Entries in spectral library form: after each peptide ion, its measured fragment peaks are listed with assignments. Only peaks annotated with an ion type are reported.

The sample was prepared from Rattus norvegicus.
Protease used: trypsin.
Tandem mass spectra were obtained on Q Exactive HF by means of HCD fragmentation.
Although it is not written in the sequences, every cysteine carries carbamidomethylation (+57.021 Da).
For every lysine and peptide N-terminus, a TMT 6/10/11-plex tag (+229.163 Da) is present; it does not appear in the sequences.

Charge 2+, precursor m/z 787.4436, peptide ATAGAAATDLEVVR
175.119; 78 (y1)
230.171; 88 (intact tag)
257.161; 11 (y2-NH3)
273.212; 32 (a1)
301.208; 57 (b1)
373.256; 26 (y3)
402.255; 36 (b2)
445.301; 10 (a3)
473.293; 29 (b3)
530.315; 15 (b4)
573.360; 13 (a5)
601.351; 28 (b5)
615.384; 100 (y5)
672.390; 26 (b6)
778.436; 29 (p-H2O++)
831.456; 10 (y7)
902.490; 15 (y8)
959.501; 77 (b9)
973.532; 17 (y9)
1044.568; 8 (y10)
1101.596; 31 (y11)
1172.629; 22 (y12)
1201.625; 20 (b11)
1273.675; 37 (y13)
1300.692; 10 (b12)
1399.752; 13 (b13)
Match confidence: secure

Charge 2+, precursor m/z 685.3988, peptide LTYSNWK
136.076; 16 (immonium Y)
230.171; 100 (intact tag)
315.261; 15 (a1)
343.256; 25 (b1)
376.276; 40 (y1)
444.299; 8 (b2)
676.386; 13 (y3)
676.879; 10 (p-NH3++)
763.422; 8 (y4)
926.487; 8 (y5)
1027.541; 16 (y6)
Match confidence: secure

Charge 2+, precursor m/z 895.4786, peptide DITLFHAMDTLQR
110.072; 89 (immonium H)
120.081; 36 (immonium F)
175.119; 41 (y1)
230.171; 100 (intact tag)
303.178; 84 (y2)
345.196; 22 (b1)
458.282; 13 (b2)
499.270; 31 (int(TLFH))
517.310; 31 (y4)
559.329; 16 (b3)
672.414; 15 (b4)
1469.766; 15 (b11-H2O)
Match confidence: secure